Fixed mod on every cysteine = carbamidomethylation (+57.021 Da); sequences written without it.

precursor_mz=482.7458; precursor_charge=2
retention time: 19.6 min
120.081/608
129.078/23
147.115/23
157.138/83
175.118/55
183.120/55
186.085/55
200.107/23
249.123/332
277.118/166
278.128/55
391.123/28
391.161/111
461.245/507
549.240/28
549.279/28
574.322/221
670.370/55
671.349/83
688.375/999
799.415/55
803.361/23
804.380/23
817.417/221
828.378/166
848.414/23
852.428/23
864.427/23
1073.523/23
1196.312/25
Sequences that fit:
1) FENLSQAR (prob. 99%)
PTMs: none
Precursor mass error: -0.4 ppm
Cleavages seen: 5 of 7
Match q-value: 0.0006
Taxon: Cicer arietinum
Precursor neutral mass: 963.477 Da
Residues whose order the peaks leave open: S5-A7
Labelled peaks: Imm-F at 120.081, y1 at 175.118, a2 at 249.123, b2 at 277.118, b3 at 391.161, y4 at 461.245, y5 at 574.322, y6-H2O at 670.370, y6-NH3 at 671.349, y6 at 688.375, y7-H2O at 799.415, y7 at 817.417

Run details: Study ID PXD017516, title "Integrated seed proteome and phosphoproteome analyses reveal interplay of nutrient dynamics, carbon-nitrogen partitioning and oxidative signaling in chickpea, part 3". Species: Cicer arietinum. The protein sample was treated with trypsin for digestion. The peptides were measured on TripleTOF 6600.